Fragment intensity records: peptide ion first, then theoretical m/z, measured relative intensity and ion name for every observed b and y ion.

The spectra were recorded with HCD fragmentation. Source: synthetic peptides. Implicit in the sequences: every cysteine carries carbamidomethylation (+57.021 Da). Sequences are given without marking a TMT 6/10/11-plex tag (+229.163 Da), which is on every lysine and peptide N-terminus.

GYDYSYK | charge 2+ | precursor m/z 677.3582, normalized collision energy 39
287.192 : 200 "b_1"; 376.276 : 519 "y_1"
450.255 : 130 "b_2"; 539.339 : 210 "y_2"
565.282 : 999 "b_3"; 626.371 : 220 "y_3"
728.345 : 180 "b_4"; 789.434 : 480 "y_4"
815.377 : 200 "b_5"; 904.461 : 110 "y_5"
978.441 : 80 "b_6"; 1067.525 : 40 "y_6"

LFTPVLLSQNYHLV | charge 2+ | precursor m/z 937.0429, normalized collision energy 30
231.170 : 70 "y_2"; 343.254 : 430 "b_1"
368.229 : 679 "y_3"; 490.323 : 340 "b_2"
531.293 : 80 "y_4"; 591.370 : 619 "b_3"
645.336 : 70 "y_5"; 773.394 : 60 "y_6"
787.492 : 480 "b_5"; 821.961 : 999 "b_12++"
860.426 : 150 "y_7"; 878.503 : 420 "b_13++"
900.576 : 689 "b_6"; 1013.660 : 549 "b_7"
1100.692 : 170 "b_8"; 1228.750 : 110 "b_9"
1282.715 : 180 "y_11"; 1342.793 : 300 "b_10"
1505.857 : 300 "b_11"

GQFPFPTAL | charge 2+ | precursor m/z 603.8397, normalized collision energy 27
132.102 : 30 "y_1"; 203.139 : 90 "y_2"
304.187 : 20 "y_3"; 401.239 : 420 "y_4"
415.250 : 40 "b_2"; 562.319 : 260 "b_3"
645.361 : 20 "y_6"; 659.371 : 30 "b_4"
806.440 : 999 "b_5"; 1004.540 : 60 "b_7"
1075.577 : 30 "b_8"

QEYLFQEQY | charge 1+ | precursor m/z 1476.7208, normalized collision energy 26
358.229 : 140 "b_1"; 487.271 : 310 "b_2"
567.241 : 20 "y_4"; 650.335 : 529 "b_3"
714.309 : 20 "y_5"; 763.419 : 999 "b_4"
827.393 : 20 "y_6"; 910.487 : 949 "b_5"
990.457 : 20 "y_7"; 1038.546 : 869 "b_6"
1119.499 : 20 "y_8"; 1167.588 : 989 "b_7"
1295.647 : 769 "b_8"

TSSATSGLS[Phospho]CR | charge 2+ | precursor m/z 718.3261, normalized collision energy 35
175.119 : 999 "y_1"; 331.218 : 689 "b_1"
335.150 : 879 "y_2"; 418.250 : 340 "b_2"
505.282 : 260 "b_3"; 576.319 : 480 "b_4"
677.367 : 480 "b_5"; 764.399 : 390 "b_6"
821.420 : 729 "b_7"; 934.504 : 280 "b_8"

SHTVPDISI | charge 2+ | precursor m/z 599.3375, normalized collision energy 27
132.102 : 20 "y_1"; 219.134 : 150 "y_2"
327.692 : 130 "b_4++"; 332.218 : 40 "y_3"
376.219 : 20 "b_5++"; 433.732 : 519 "b_6++"
454.261 : 30 "b_2"; 490.274 : 370 "b_7++"
533.790 : 270 "b_8++"; 544.298 : 509 "y_5"
555.309 : 110 "b_3"; 643.366 : 20 "y_6"
654.377 : 999 "b_4"; 866.457 : 90 "b_6"
979.541 : 70 "b_7"

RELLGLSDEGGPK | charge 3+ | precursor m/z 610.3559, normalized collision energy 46
193.639 : 140 "b_1++"; 237.168 : 539 "y_2++"
258.161 : 380 "b_2++"; 265.679 : 40 "y_3++"
314.703 : 180 "b_3++"; 371.245 : 130 "b_4++"
376.276 : 999 "y_1"; 386.271 : 240 "b_1"
399.755 : 559 "b_5++"; 456.297 : 160 "b_6++"
473.328 : 769 "y_2"; 499.813 : 130 "b_7++"
515.314 : 160 "b_2"; 530.350 : 390 "y_3"
557.327 : 699 "b_8++"; 587.371 : 759 "y_4"
621.848 : 60 "b_9++"; 628.398 : 150 "b_3"
650.359 : 60 "b_10++"; 678.870 : 20 "b_11++"
716.414 : 250 "y_5"; 741.482 : 110 "b_4"
798.503 : 490 "b_5"; 831.441 : 110 "y_6"
911.588 : 70 "b_6"; 918.473 : 120 "y_7"
998.620 : 40 "b_7"; 1088.578 : 30 "y_9"
1113.646 : 280 "b_8"; 1242.689 : 30 "b_9"
1299.711 : 30 "b_10"; 1356.732 : 30 "b_11"

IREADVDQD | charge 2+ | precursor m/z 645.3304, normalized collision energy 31
262.103 : 40 "y_2"; 343.254 : 10 "b_1"
377.130 : 20 "y_3"; 407.735 : 250 "b_5++"
457.269 : 40 "b_6++"; 499.355 : 10 "b_2"
514.782 : 999 "b_7++"; 578.812 : 280 "b_8++"
814.462 : 40 "b_5"; 913.530 : 20 "b_6"
1028.557 : 40 "b_7"

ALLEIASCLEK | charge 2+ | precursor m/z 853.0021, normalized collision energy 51
301.207 : 999 "b_1"; 376.276 : 120 "y_1"
414.291 : 659 "b_2"; 505.318 : 50 "y_2"
527.375 : 300 "b_3"; 618.402 : 20 "y_3"
656.418 : 320 "b_4"; 769.502 : 40 "b_5"
840.539 : 20 "b_6"

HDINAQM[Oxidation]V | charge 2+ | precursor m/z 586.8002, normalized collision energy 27
265.122 : 579 "y_2"; 355.195 : 90 "b_4++"
367.229 : 30 "b_1"; 390.714 : 140 "b_5++"
393.180 : 100 "y_3"; 454.743 : 769 "b_6++"
464.217 : 40 "y_4"; 482.256 : 80 "b_2"
528.261 : 999 "b_7++"; 595.340 : 140 "b_3"
709.383 : 180 "b_4"; 780.420 : 290 "b_5"
908.479 : 519 "b_6"

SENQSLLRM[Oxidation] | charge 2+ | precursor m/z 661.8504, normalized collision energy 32
166.053 : 222 "y_1"; 317.202 : 222 "b_1"
446.245 : 333 "b_2"; 560.288 : 222 "b_3"
579.327 : 999 "b_8++"; 688.346 : 444 "b_4"
775.378 : 888 "b_5"; 877.456 : 111 "y_7"
888.462 : 999 "b_6"; 1001.547 : 666 "b_7"

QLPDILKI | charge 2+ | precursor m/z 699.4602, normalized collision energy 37
358.229 : 999 "b_1"; 471.313 : 649 "b_2"
489.360 : 250 "y_2"; 602.444 : 170 "y_3"
633.913 : 170 "b_7++"; 683.393 : 320 "b_4"
715.528 : 260 "y_4"; 796.477 : 160 "b_5"
830.555 : 50 "y_5"; 909.561 : 100 "b_6"
927.608 : 599 "y_6"; 1040.692 : 170 "y_7"

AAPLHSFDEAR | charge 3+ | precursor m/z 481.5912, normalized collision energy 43
175.119 : 210 "y_1"; 246.156 : 290 "y_2"
301.207 : 310 "b_1"; 360.224 : 30 "b_5++"
372.244 : 999 "b_2"; 375.199 : 220 "y_3"
403.740 : 20 "b_6++"; 431.196 : 20 "y_7++"
469.297 : 210 "b_3"; 490.226 : 40 "y_4"
582.381 : 280 "b_4"; 637.294 : 60 "y_5"
724.326 : 170 "y_6"; 861.385 : 30 "y_7"